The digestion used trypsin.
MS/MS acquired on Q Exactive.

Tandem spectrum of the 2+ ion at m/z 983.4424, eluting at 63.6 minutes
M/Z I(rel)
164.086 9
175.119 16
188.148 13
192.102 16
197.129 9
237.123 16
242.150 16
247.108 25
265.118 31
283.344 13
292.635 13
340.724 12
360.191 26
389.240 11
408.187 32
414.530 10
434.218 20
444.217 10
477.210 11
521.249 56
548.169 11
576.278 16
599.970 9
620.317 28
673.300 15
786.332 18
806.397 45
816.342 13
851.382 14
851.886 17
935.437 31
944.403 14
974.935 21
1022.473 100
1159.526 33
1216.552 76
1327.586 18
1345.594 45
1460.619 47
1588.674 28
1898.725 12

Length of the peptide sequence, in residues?
Its length is 16 residues.

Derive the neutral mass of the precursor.
Neutral mass: 1964.870 Da; formula: (m/z − 1.00728) × 2.

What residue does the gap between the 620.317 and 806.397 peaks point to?
The gap is 186.080, which matches tryptophan (W), residue mass 186.079.

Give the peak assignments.
y1 +R 175.12
y3 +C[Carbamidomethyl]V 434.22
y4 +S 521.25
y5 +V 620.32
y6 +W 806.40
y7 +E 935.44
y8 +S 1022.47
y9 +H 1159.53
y10 +G 1216.55
y11 +E 1345.59
y11²⁺ 673.30
y12 +D 1460.62
y13 +Q 1588.67
y14²⁺ +I 851.38
b2 +YT 265.12
b8 944.40
y11-H2O 1327.59
y13-NH3²⁺ 786.33
b2-H2O 247.11
b3-H2O 360.19
a2 237.12
precursor-NH3²⁺ 974.94
int. IQ 242.15
y14²⁺ 13C 851.89

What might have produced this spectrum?
YTIQDEGHSEWVSC[Carbamidomethyl]VR
Probability correct: 0.99

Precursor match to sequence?
The mass error is +0.8 ppm, as the calculated m/z is 983.4416.

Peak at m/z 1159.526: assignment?
That peak, m/z 1159.526, is y9: the last 9 residues (HSEWVSCVR), charge 1+.

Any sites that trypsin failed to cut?
Missed cleavages: none.